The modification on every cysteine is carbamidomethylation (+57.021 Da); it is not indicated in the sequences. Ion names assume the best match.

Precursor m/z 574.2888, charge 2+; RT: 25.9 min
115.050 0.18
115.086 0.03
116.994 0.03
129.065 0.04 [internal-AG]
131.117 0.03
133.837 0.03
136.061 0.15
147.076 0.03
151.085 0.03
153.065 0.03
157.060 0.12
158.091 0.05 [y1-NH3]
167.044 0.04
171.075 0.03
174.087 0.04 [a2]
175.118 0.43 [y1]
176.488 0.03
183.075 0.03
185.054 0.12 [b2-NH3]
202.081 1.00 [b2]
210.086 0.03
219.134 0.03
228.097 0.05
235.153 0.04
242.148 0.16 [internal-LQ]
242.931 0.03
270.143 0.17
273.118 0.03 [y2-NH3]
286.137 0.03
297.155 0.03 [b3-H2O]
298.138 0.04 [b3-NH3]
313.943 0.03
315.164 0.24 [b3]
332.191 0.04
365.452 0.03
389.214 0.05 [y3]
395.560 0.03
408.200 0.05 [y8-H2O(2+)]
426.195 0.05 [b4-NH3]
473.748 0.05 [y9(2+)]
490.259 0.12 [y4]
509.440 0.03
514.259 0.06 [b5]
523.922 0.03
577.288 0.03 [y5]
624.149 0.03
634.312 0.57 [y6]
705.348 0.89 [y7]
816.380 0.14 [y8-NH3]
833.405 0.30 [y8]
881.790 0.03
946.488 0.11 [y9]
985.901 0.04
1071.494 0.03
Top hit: SNLQAGSTVDR 99%
Modifications: none
Formula: C45H78N16O19
Calculated mass: 1146.5629 Da
Explained intensity: 76%
Cleavages seen: 8 of 10
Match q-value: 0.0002
Precursor neutral mass: 1146.563 Da

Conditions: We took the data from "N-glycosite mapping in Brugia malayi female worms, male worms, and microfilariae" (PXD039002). Species of origin: Brugia malayi. Sample details: material: whole worms; time: adult female; treatment: PNGase F deglycosylation in 18O water; extract: total tryptic peptides (no enrichment). For digestion, trypsin was used. Instrument = Q Exactive; fragmentation = HCD.